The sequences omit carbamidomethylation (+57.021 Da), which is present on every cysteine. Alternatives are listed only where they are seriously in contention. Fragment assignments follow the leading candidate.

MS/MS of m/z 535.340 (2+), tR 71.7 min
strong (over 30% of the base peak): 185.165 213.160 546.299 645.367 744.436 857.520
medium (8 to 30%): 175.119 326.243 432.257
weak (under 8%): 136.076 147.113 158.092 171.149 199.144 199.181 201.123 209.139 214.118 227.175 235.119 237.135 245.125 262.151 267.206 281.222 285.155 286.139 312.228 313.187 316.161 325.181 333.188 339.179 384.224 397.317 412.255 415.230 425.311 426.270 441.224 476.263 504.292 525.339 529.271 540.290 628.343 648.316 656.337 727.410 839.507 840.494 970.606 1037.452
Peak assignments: 158.092 -> y1-NH3, 171.149 -> internal VV-CO, 175.119 -> y1, 185.165 -> a2, 199.144 -> internal VV, 199.181 -> internal LL-CO, 213.160 -> b2, 214.118 -> internal VN, 227.175 -> internal LL, 245.125 -> y2-NH3, 262.151 -> y2, 285.155 -> internal NVA, 312.228 -> internal LVV, 313.187 -> internal VVN, 316.161 -> y3-NH3, 326.243 -> b3, 333.188 -> y3, 384.224 -> internal VNVA, 397.317 -> a4, 412.255 -> internal VVNV, 415.230 -> y4-NH3, 425.311 -> b4, 426.270 -> internal LVVN, 432.257 -> y4, 529.271 -> y5-NH3, 546.299 -> y5, 628.343 -> y6-NH3, 645.367 -> y6, 727.410 -> y7-NH3, 744.436 -> y7, 839.507 -> y8-H2O, 840.494 -> y8-NH3, 857.520 -> y8, 970.606 -> y9
Interpretation: VLLVVNVASR [high]
Modifications: none
Theoretical neutral mass: 1068.6655 Da
Backbone bonds with an ion: 9 of 9
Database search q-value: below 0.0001
Source protein: Glutathione peroxidase (KK1_046315, A0A151QRF3)
Species: Cajanus cajan
Observed mass: 1068.665 Da

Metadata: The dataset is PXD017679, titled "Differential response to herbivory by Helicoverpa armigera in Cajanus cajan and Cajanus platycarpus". The biological source of the sample is Cajanus cajan. Sample details: material: leaf. The proteins were cleaved with trypsin. Recorded on Q Exactive HF.